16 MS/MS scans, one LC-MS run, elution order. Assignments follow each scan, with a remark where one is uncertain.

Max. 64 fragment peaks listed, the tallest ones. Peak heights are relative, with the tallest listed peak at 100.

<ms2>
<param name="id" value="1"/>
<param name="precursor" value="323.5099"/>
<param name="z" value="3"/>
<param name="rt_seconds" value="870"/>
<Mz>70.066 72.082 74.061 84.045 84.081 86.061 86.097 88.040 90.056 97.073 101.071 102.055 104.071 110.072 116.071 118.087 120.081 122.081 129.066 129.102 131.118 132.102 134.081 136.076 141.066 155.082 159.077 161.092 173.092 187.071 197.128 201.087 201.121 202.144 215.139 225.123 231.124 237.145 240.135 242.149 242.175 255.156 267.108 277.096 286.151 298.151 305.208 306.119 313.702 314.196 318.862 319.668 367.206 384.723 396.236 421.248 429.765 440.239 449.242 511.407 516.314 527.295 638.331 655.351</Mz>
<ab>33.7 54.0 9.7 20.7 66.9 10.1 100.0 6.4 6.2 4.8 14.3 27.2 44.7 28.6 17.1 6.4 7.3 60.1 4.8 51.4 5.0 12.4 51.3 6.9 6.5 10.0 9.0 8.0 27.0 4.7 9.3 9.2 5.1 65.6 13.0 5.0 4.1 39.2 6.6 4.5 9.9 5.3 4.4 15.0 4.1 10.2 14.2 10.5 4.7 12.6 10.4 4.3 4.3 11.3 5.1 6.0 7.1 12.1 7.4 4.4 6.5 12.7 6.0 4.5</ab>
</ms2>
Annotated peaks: 90.056: y1, 161.092: y2, 298.151: y3, 527.295: y5, 655.351: y6, 384.723: y7 2+, 449.242: y8 2+, 201.087: b2, 440.239: b8 2+, 638.331: y6-NH3, 319.668: y6-NH3 2+, 173.092: a2, 74.061: imm. T, 84.045: imm. E-H2O, 84.081: imm. K-NH3, 86.097: imm. L/I, 101.071: imm. Q, 102.055: imm. E, 110.072: imm. H
Top candidate: AELQTKHAA, 99%
Molecular formula: C41H69N13O14
Cleavages seen: 7 of 8
Precursor neutral mass: 967.508 Da

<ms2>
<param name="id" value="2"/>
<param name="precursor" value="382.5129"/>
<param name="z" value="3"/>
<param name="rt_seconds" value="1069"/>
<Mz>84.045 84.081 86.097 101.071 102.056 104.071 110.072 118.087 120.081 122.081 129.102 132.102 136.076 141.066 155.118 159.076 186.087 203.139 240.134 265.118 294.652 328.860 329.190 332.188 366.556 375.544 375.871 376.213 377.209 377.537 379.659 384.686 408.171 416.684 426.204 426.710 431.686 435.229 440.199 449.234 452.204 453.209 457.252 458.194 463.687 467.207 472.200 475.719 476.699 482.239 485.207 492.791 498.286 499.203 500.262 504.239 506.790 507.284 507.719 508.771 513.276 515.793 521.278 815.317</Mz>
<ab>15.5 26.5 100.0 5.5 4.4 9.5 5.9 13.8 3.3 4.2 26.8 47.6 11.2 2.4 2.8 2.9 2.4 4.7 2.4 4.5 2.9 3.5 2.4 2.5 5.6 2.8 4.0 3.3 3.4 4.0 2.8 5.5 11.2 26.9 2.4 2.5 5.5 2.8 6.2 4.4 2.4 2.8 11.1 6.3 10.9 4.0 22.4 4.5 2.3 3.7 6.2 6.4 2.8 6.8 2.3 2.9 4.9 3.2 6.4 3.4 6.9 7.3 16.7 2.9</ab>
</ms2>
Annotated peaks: 132.102: y1, 203.139: y2, 482.239: b4, 379.659: b6 2+, 408.171: b7 2+, 472.200: b8 2+, 507.719: b9 2+, 240.134: b2-H2O, 463.687: b8-NH3 2+, 499.203: b9-NH3 2+, 186.087: GQ internal, 84.045: imm. E-H2O, 84.081: imm. K-NH3, 86.097: imm. L/I, 101.071: imm. Q, 102.056: imm. E, 110.072: imm. H
Top candidate: KESHEM(ox)GQAL, 99%
Molecular formula: C46H76N14O18S
Cleavages seen: 5 of 9
Precursor neutral mass: 1144.517 Da

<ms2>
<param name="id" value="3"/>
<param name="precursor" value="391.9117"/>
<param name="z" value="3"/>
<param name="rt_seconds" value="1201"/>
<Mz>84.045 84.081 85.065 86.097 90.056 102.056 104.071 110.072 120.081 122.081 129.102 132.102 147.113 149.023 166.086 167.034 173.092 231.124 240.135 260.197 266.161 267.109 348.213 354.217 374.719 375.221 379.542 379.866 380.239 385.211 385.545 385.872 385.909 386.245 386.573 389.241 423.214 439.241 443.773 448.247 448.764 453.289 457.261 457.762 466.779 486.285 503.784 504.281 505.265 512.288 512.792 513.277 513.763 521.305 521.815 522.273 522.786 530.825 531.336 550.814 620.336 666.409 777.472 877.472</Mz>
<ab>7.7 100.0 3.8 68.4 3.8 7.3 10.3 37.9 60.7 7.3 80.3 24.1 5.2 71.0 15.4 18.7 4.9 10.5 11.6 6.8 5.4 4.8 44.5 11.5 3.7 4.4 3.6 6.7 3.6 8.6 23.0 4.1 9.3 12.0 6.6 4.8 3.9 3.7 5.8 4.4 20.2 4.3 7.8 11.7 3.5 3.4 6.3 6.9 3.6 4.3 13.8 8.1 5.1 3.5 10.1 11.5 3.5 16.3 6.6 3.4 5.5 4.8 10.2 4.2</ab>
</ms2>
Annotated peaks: 132.102: y1, 260.197: y2, 267.109: b2, 423.214: b3, 777.472: b6, 389.241: b6 2+, 521.815: b8 2+, 380.239: b6-H2O 2+, 448.764: b7-H2O 2+, 385.909: precursor-H2O 3+, 84.045: imm. E-H2O, 84.081: imm. K-NH3, 86.097: imm. L/I, 102.056: imm. E, 110.072: imm. H, 386.245: precursor-H2O 3+ M+1
Top candidate: HERLLKHKL, 99%
Molecular formula: C53H92N18O12
Cleavages seen: 5 of 8
Precursor neutral mass: 1172.713 Da

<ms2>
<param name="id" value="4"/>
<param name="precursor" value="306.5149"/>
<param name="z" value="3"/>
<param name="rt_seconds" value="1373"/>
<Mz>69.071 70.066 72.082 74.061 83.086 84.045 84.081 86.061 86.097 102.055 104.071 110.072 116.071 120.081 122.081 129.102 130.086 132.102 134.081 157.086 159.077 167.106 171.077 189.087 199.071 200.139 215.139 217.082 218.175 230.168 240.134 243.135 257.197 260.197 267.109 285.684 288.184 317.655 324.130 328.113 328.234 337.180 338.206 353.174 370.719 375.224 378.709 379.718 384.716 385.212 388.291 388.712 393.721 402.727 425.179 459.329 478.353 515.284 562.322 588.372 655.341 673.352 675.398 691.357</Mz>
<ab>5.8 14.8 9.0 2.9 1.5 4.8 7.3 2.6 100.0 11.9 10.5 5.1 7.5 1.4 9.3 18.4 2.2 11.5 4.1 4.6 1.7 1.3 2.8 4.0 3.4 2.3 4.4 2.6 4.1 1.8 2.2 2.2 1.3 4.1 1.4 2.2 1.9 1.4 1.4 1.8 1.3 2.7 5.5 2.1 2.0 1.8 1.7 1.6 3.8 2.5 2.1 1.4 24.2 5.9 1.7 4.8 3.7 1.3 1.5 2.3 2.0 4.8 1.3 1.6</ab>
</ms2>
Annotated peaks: 132.102: y1, 260.197: y2, 388.291: y3, 459.329: y4, 230.168: y4 2+, 588.372: y5, 675.398: y6, 338.206: y6 2+, 402.727: y7 2+, 243.135: b2, 393.721: b7 2+, 285.684: y5-H2O 2+, 384.716: b7-H2O 2+, 385.212: b7-NH3 2+, 215.139: a2, 189.087: ES-CO internal, 199.071: ES-H2O internal, 200.139: AK internal, 217.082: ES internal, 257.197: KK internal, 328.234: AKK internal, 84.045: imm. E-H2O, 84.081: imm. K-NH3, 86.097: imm. L/I, 102.055: imm. E
Top candidate: IESEAKKL, 85%; or LESEKAIK, 10%
Molecular formula: C40H72N10O14
Cleavages seen: 7 of 7
Precursor neutral mass: 916.523 Da

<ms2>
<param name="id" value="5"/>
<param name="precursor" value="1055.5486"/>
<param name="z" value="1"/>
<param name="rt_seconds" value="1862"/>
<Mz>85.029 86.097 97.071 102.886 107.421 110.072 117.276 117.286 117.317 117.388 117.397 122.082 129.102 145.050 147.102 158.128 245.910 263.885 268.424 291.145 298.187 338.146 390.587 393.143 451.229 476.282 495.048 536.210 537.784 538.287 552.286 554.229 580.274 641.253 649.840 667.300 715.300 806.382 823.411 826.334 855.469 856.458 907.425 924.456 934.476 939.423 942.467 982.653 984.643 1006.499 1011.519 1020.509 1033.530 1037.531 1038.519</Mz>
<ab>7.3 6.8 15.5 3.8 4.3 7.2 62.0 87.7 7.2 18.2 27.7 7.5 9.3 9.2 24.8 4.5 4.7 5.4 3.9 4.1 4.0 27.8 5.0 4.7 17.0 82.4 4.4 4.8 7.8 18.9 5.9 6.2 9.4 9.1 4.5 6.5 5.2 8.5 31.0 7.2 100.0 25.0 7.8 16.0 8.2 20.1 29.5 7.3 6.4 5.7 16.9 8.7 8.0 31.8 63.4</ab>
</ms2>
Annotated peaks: 476.282: y4, 855.469: y7, 338.146: b3, 451.229: b4, 580.274: b5, 667.300: b6, 823.411: b7, 924.456: b8, 806.382: b7-NH3, 907.425: b8-NH3, 1037.531: precursor-H2O, 1038.519: precursor-NH3, 86.097: imm. L/I, 110.072: imm. H
Top candidate: AEHIESRTL, 99%
Molecular formula: C44H74N14O16
Cleavages seen: 7 of 8
Precursor neutral mass: 1054.541 Da

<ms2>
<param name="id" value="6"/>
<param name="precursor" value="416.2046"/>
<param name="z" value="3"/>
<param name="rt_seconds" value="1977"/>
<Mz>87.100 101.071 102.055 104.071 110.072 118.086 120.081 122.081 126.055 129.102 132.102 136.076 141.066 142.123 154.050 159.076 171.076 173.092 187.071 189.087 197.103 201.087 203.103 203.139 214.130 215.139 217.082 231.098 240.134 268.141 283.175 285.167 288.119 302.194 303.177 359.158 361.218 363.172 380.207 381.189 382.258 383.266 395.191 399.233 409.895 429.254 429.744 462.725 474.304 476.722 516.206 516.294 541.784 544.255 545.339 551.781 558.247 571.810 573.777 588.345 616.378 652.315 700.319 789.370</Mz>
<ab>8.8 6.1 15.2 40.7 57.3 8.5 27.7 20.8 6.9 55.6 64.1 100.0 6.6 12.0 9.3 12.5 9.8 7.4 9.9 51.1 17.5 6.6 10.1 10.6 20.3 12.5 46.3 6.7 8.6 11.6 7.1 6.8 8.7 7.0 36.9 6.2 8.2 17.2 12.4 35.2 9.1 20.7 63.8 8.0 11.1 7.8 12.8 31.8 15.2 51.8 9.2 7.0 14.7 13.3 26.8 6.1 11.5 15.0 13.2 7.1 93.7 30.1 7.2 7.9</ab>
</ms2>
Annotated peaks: 132.102: y1, 231.098: b2, 652.315: b5, 789.370: b6, 395.191: b6 2+, 476.722: b7 2+, 203.103: a2, 101.071: imm. Q, 102.055: imm. E, 110.072: imm. H, 136.076: imm. Y
Top candidate: TERQHHYYL, 99%
Molecular formula: C56H79N17O16
Cleavages seen: 5 of 8
Precursor neutral mass: 1245.592 Da

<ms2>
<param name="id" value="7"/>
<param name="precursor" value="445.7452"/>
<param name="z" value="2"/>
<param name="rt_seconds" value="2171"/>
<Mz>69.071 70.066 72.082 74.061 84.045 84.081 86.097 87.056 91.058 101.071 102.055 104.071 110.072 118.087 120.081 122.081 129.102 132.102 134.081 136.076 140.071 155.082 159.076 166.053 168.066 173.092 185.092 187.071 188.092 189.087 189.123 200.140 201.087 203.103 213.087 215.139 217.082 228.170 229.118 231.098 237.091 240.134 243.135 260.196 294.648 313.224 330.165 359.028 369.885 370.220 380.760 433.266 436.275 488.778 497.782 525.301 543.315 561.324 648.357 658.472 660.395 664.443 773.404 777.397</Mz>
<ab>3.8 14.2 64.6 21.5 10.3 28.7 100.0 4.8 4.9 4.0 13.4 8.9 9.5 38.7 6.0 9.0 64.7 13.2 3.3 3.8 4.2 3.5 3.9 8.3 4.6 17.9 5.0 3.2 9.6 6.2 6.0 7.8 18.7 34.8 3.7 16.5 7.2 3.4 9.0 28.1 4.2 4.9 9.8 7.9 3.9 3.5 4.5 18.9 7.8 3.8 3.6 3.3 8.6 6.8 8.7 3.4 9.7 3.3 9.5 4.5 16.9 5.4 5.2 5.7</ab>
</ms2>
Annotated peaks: 118.087: y1, 660.395: y6, 231.098: b2, 543.315: b5, 773.404: b7, 229.118: y2-H2O, 330.165: y3-H2O, 213.087: b2-H2O, 525.301: b5-H2O, 74.061: a1, 203.103: a2, 173.092: EA-CO internal, 200.140: AK internal, 201.087: EA internal, 215.139: IT internal, 313.224: AKI internal, 72.082: imm. V, 84.045: imm. E-H2O, 84.081: imm. K-NH3, 86.097: imm. L/I, 102.055: imm. E
Top candidate: TEAKITEV, 90%
Molecular formula: C38H67N9O15
Cleavages seen: 3 of 7
Precursor neutral mass: 889.476 Da

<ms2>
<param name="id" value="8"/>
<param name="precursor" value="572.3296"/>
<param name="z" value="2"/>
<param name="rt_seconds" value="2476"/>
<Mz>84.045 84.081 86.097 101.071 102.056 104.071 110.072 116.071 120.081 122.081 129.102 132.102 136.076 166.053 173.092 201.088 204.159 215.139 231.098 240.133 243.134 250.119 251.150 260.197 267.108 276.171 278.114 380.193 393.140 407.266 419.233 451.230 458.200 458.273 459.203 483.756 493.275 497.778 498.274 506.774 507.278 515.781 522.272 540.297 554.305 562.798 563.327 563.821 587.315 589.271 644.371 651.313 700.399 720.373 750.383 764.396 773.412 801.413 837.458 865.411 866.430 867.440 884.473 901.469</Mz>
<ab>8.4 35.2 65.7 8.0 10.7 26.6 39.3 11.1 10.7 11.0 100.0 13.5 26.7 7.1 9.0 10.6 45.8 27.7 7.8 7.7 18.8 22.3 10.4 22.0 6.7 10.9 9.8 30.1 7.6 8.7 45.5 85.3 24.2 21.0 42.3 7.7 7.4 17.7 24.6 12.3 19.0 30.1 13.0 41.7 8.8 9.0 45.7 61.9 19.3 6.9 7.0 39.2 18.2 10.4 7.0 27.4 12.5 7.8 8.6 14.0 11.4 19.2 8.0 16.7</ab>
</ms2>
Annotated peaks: 132.102: y1, 260.197: y2, 407.266: y3, 720.373: b6-NH3, 867.440: b7-NH3, 497.778: b8-H2O 2+, 498.274: b8-NH3 2+, 101.071: a1, 563.327: precursor-H2O 2+, 563.821: precursor-NH3 2+, 84.045: imm. E-H2O, 84.081: imm. K-NH3, 86.097: imm. L/I, 102.056: imm. E, 110.072: imm. H, 120.081: imm. F
Top candidate: QETKHIFKI, 75%
Precursor neutral mass: 1142.645 Da

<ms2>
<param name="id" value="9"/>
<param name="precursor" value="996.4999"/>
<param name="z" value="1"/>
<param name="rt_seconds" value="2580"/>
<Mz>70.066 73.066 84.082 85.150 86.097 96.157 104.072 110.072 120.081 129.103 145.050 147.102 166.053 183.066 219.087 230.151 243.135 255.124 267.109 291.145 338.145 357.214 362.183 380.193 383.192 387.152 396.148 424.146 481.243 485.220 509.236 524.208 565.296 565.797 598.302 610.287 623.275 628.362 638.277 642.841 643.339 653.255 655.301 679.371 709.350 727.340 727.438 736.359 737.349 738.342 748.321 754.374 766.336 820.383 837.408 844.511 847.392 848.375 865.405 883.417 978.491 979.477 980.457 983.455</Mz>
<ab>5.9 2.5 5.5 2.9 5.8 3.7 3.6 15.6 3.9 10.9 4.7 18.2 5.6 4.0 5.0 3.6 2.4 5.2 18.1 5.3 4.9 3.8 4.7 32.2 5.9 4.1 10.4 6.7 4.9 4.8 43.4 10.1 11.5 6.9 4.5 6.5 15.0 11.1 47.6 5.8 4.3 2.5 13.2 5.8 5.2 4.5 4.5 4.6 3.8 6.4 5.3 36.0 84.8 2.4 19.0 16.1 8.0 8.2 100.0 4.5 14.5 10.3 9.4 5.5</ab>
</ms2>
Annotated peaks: 754.374: y6, 883.417: y7, 243.135: b2, 380.193: b3, 509.236: b4, 638.277: b5, 766.336: b6, 865.405: b7, 736.359: y6-H2O, 737.349: y6-NH3, 748.321: b6-H2O, 847.392: b7-H2O, 848.375: b7-NH3, 481.243: a4, 610.287: a5, 738.342: a6, 837.408: a7, 978.491: precursor-H2O, 979.477: precursor-NH3, 267.109: EH internal, 387.152: EEQ internal, 396.148: EHE internal, 524.208: HEEQ internal, 86.097: imm. L/I, 110.072: imm. H
Top candidate: LEHEEQVL, 99%
Molecular formula: C43H69N11O16
Cleavages seen: 7 of 7
Precursor neutral mass: 995.493 Da

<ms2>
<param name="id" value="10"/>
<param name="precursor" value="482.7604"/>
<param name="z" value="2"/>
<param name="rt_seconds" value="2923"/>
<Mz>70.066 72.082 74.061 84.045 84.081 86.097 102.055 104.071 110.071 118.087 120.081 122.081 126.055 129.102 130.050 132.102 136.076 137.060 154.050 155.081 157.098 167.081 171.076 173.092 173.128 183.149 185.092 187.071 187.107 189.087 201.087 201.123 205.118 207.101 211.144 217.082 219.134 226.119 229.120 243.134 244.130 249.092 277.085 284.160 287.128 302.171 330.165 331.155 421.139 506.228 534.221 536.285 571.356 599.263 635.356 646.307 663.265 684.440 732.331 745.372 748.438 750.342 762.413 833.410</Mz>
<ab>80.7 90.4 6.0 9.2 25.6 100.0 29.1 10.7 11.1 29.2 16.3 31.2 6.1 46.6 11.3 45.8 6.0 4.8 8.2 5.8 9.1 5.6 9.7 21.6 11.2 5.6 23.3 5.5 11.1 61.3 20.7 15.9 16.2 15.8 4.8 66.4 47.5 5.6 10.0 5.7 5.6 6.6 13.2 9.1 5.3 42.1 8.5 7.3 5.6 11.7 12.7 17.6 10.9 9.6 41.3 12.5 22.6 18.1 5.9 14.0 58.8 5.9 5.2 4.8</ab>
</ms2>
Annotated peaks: 132.102: y1, 536.285: y4, 635.356: y5, 748.438: y6, 217.082: b2, 330.165: b3, 833.410: b7, 571.356: y5-CH4SO, 684.440: y6-CH4SO, 189.087: a2, 302.171: a3, 243.134: EI internal, 249.092: TM(ox) internal, 72.082: imm. V, 74.061: imm. T, 84.045: imm. E-H2O, 86.097: imm. L/I, 102.055: imm. E
Top candidate: SEIVRTM(ox)L, 85%; or SEIIRM(ox)SL, 10%
Molecular formula: C40H73N11O14S
Cleavages seen: 4 of 7
Precursor neutral mass: 963.506 Da

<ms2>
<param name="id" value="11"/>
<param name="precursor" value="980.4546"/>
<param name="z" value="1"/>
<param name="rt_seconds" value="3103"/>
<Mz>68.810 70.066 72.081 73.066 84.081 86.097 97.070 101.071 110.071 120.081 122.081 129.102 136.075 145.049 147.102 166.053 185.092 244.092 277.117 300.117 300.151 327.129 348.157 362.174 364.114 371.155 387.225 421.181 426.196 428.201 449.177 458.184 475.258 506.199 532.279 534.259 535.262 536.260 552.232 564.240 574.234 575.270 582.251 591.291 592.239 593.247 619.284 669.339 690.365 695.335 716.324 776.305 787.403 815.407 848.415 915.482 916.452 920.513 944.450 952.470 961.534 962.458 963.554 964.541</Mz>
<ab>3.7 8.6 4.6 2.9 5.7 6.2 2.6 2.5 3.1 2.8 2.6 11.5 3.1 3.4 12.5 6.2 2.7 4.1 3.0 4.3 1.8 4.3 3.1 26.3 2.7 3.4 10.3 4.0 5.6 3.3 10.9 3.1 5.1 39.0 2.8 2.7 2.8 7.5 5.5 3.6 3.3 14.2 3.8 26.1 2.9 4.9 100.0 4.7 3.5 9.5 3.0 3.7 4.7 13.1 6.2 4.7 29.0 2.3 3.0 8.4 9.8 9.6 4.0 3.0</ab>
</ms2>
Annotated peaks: 166.053: y1, 362.174: y3, 475.258: y4, 532.279: y5, 669.339: y6, 449.177: b4, 506.199: b5, 619.284: b6, 815.407: b8, 421.181: a4, 591.291: a6, 916.452: precursor-CH4SO, 70.066: imm. P, 72.081: imm. V, 86.097: imm. L/I, 101.071: imm. Q, 110.071: imm. H
Top candidate: (pyro)-QEAHGLPVM(ox), 99%
Molecular formula: C42H65N11O14S
Cleavages seen: 5 of 8
Precursor neutral mass: 979.447 Da

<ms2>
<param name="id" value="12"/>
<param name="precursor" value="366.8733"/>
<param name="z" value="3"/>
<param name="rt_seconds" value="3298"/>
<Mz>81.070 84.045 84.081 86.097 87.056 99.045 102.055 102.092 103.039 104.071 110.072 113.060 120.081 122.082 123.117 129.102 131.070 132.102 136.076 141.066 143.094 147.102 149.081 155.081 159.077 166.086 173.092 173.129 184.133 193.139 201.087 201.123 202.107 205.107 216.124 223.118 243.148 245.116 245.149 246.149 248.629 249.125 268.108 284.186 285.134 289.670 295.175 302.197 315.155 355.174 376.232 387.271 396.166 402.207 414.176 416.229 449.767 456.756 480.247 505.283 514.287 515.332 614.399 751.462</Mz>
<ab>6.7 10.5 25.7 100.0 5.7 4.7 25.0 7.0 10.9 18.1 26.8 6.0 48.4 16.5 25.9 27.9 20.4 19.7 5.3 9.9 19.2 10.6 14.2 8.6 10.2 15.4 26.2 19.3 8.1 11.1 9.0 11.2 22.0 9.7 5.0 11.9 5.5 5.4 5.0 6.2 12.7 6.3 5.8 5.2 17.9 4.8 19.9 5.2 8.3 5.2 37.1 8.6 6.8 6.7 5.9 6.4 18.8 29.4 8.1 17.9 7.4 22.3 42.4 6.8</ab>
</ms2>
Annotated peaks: 132.102: y1, 387.271: y3, 515.332: y4, 614.399: y5, 751.462: y6, 376.232: y6 2+, 449.767: y7 2+, 514.287: y8 2+, 201.087: b2, 505.283: y8-H2O 2+, 173.092: a2, 285.134: FH internal, 396.166: EFH-H2O internal, 414.176: EFH internal, 84.045: imm. E-H2O, 86.097: imm. L/I, 102.055: imm. E, 110.072: imm. H, 120.081: imm. F
Top candidate: AEFHVQRVL, 99%
Molecular formula: C50H79N15O13
Cleavages seen: 7 of 8
Precursor neutral mass: 1097.598 Da

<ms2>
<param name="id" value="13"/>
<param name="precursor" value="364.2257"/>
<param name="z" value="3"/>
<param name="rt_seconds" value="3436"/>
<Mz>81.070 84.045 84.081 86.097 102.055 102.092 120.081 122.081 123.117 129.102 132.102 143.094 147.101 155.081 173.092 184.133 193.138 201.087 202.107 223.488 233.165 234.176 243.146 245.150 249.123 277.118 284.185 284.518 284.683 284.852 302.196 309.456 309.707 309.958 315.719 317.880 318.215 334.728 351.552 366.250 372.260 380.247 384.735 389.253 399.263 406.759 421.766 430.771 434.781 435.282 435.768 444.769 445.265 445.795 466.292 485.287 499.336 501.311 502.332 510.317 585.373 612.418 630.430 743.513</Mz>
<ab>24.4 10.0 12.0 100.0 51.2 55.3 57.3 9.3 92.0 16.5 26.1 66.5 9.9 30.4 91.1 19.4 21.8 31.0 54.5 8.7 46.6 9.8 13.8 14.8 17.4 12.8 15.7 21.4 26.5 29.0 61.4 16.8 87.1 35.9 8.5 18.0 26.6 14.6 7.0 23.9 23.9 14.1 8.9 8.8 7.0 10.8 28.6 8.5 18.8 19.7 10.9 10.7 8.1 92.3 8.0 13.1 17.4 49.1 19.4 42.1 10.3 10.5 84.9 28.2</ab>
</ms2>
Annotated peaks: 132.102: y1, 502.332: y4, 630.430: y5, 315.719: y5 2+, 743.513: y6, 372.260: y6 2+, 445.795: y7 2+, 510.317: y8 2+, 201.087: b2, 612.418: y5-H2O, 501.311: y8-H2O 2+, 173.092: a2, 389.253: FIK internal, 499.336: IKRT internal, 84.045: imm. E-H2O, 84.081: imm. K-NH3, 86.097: imm. L/I, 102.055: imm. E, 120.081: imm. F
Top candidate: AEFIKRTIL, 99%
Molecular formula: C51H87N13O13
Cleavages seen: 6 of 8
Precursor neutral mass: 1089.655 Da

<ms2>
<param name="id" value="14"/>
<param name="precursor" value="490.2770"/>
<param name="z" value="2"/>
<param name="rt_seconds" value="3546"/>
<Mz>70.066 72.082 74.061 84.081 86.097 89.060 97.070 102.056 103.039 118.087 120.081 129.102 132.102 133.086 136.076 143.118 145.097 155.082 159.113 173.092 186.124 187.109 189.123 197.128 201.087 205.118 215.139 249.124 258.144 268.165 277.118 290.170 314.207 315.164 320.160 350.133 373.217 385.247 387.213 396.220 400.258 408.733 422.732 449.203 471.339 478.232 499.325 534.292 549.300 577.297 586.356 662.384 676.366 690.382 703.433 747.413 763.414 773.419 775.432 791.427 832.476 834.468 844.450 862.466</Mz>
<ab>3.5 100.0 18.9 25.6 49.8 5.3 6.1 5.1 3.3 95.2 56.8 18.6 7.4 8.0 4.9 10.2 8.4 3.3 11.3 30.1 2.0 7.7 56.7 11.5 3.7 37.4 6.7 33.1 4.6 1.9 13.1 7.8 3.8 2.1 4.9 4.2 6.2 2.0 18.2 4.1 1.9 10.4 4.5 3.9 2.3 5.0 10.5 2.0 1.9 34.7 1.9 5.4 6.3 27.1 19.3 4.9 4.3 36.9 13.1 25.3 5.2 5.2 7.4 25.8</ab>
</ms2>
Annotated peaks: 118.087: y1, 189.123: y2, 290.170: y3, 258.144: b2, 315.164: b3, 478.232: b4, 577.297: b5, 690.382: b6, 791.427: b7, 396.220: b7 2+, 862.466: b8, 385.247: y4-H2O, 773.419: b7-H2O, 387.213: b7-H2O 2+, 844.450: b8-H2O, 422.732: b8-H2O 2+, 549.300: a5, 662.384: a6, 834.468: a8, 145.097: TA-CO internal, 155.082: TA-H2O internal, 173.092: TA internal, 197.128: LT-H2O internal, 215.139: LT internal, 314.207: VLT internal, 320.160: GYV internal, 350.133: EGY internal, 449.203: EGYV internal, 72.082: imm. V, 74.061: imm. T, 84.081: imm. K-NH3, 86.097: imm. L/I, 102.056: imm. E, 136.076: imm. Y
Top candidate: KEGYVLTAV, 99%
Molecular formula: C45H74N10O14
Cleavages seen: 7 of 8
Precursor neutral mass: 978.539 Da

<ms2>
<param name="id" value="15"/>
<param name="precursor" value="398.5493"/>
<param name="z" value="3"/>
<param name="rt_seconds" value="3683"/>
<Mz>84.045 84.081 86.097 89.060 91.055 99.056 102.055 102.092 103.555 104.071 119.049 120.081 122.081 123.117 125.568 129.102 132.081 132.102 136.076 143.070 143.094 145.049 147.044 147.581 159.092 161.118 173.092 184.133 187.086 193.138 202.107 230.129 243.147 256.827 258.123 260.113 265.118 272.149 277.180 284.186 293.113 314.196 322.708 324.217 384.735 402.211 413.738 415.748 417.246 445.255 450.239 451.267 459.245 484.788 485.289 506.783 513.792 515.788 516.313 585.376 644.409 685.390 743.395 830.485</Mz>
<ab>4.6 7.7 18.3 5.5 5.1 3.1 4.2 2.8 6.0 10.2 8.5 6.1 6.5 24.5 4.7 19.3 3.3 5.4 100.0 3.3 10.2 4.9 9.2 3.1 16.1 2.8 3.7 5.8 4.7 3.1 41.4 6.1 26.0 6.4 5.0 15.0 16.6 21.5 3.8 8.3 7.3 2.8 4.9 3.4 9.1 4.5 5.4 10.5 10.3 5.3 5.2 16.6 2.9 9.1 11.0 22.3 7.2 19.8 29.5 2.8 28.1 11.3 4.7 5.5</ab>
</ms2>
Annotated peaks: 132.102: y1, 417.246: y3, 516.313: y4, 644.409: y5, 322.708: y5 2+, 830.485: y6, 415.748: y6 2+, 451.267: y7 2+, 515.788: y8 2+, 293.113: b2, 314.196: y5-NH3 2+, 506.783: y8-H2O 2+, 265.118: a2, 230.129: AW-CO internal, 258.123: AW internal, 485.289: AWKV internal, 84.045: imm. E-H2O, 84.081: imm. K-NH3, 86.097: imm. L/I, 102.055: imm. E, 136.076: imm. Y, 159.092: imm. W
Top candidate: YEAWKVREL, 99%
Molecular formula: C56H84N14O15
Cleavages seen: 7 of 8
Precursor neutral mass: 1192.626 Da

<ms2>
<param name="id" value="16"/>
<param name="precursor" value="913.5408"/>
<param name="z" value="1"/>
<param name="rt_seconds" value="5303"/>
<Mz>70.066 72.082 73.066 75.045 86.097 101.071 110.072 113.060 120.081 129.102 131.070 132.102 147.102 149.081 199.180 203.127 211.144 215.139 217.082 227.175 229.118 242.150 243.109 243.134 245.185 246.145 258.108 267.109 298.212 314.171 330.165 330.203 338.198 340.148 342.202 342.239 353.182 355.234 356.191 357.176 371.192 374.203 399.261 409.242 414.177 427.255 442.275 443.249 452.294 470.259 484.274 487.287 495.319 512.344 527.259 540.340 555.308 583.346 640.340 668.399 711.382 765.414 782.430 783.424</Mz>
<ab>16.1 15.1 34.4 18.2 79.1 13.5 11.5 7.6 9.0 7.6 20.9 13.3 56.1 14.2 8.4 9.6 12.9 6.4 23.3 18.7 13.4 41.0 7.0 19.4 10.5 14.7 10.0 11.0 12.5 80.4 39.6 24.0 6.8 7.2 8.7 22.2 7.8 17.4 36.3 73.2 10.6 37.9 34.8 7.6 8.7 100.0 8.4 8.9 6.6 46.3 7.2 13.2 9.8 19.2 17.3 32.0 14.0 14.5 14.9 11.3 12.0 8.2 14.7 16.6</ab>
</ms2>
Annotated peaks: 132.102: y1, 246.145: y2, 374.203: y3, 487.287: y4, 243.134: b2, 314.171: b3, 427.255: b4, 540.340: b5, 668.399: b6, 356.191: y3-H2O, 470.259: y4-NH3, 583.346: y5-NH3, 783.424: y7-NH3, 409.242: b4-H2O, 765.414: b7-NH3, 215.139: a2, 399.261: a4, 512.344: a5, 298.212: ALI internal, 355.234: LIQ internal, 86.097: imm. L/I, 101.071: imm. Q
Top candidate: LEALIQNL, 85%
Molecular formula: C41H72N10O13
Cleavages seen: 6 of 7
Precursor neutral mass: 912.534 Da

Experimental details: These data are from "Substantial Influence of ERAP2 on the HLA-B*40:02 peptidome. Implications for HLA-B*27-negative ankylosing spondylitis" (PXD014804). In terms of species, the sample is from Homo sapiens. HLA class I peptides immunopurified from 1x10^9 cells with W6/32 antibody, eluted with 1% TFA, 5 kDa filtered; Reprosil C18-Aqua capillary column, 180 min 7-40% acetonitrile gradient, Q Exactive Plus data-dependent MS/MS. Sample conditions: strain: HMy2.C1R transfected with HLA-B*40:02; material: B lymphoblastoid cells; extract: HLA class I-bound peptides (W6/32 immunoaffinity, acid elution). Note that the peptides were measured with no protease digestion. Fragmentation technique: HCD.